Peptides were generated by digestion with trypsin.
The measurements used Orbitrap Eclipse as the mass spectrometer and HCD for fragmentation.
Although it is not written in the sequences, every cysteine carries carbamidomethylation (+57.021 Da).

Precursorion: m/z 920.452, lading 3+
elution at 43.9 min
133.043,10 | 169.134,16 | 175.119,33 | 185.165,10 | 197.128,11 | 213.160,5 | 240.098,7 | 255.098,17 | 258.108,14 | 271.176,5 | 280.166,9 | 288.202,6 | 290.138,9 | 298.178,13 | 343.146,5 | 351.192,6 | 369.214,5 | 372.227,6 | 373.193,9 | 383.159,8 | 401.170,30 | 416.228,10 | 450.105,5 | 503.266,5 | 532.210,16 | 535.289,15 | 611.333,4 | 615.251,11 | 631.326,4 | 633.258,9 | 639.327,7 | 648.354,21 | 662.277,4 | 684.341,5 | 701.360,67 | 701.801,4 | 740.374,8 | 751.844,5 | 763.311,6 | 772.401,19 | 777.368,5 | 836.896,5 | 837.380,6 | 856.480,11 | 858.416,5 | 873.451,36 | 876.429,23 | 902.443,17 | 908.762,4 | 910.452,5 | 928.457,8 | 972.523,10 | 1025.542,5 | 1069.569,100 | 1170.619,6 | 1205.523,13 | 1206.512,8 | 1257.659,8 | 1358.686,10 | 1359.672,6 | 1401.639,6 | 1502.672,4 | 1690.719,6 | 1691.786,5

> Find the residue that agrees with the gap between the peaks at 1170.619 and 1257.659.
The spacing comes out at 87.040. That corresponds to serine (S), residue mass 87.032.

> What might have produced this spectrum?
VLCCETPKGCPVTSTPVTAPSTPSGR
Reliability: high
Alternative assignments: n/a

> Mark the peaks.
175.12 = y1 +R, 416.23 = y4 +PSG, 701.36 = y7 +PST, 772.40 = y8 +A, 873.45 = y9 +T, 972.52 = y10 +V, 1069.57 = y11 +P, 535.29 = y11++, 1170.62 = y12 +T, 1257.66 = y13 +S, 1358.69 = y14 +T, 213.16 = b2 +VL, 373.19 = b3 +C, 662.28 = b5 +CE, 763.31 = b6 +T, 1205.52 = b10, 1401.64 = b12 +PV, 1502.67 = b13 +T, 751.84 = b13++, 684.34 = y7-NH3, 836.90 = b15-H2O++, 837.38 = b15-NH3++, 185.17 = a2, 169.13 = int(PV-CO), 197.13 = int(PV), 280.17 = int(PVT-H2O), 290.14 = int(TST), 298.18 = int(PVT), 369.21 = int(PVTA), 639.33 = int(PKGCPV), 133.04 = imm. C(cam)